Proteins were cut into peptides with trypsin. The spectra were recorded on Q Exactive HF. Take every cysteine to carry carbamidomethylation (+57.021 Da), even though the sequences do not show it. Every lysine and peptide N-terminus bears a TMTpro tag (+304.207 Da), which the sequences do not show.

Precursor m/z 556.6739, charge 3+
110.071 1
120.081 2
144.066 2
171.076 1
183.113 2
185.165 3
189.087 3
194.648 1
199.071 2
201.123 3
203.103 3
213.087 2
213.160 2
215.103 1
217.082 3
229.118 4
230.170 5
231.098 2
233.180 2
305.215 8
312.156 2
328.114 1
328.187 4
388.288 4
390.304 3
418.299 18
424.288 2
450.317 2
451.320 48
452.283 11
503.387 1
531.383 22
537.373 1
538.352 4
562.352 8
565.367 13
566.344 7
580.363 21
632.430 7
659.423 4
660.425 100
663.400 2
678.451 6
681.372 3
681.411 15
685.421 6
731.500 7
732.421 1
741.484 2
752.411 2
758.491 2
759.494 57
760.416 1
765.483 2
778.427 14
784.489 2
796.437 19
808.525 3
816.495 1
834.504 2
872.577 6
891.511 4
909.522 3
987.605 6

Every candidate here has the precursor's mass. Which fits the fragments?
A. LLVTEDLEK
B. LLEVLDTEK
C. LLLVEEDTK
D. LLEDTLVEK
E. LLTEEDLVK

Answer: B
b and y ion matches: 5 for A, 11 for B, 5 for C, 5 for D and 4 for E.

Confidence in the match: 99%
Matched peaks: 185.165 = internal VL-CO, 189.087 = internal DT-CO, 199.071 = internal DT-H2O, 201.123 = internal EV-CO, 203.103 = internal TE-CO, 213.087 = internal TE-H2O, 213.160 = internal VL, 217.082 = internal DT, 229.118 = internal EV, 231.098 = internal TE, 305.215 = intact tag, 328.187 = internal VLD, 390.304 = a1, 418.299 = b1, 451.320 = y1, 503.387 = a2, 531.383 = b2, 562.352 = y2-H2O, 580.363 = y2, 632.430 = a3, 660.425 = b3, 663.400 = y3-H2O, 681.411 = y3, 731.500 = a4, 741.484 = b4-H2O, 759.494 = b4, 778.427 = y4-H2O, 796.437 = y4, 834.504 = precursor++, 872.577 = b5, 891.511 = y5-H2O, 909.522 = y5, 987.605 = b6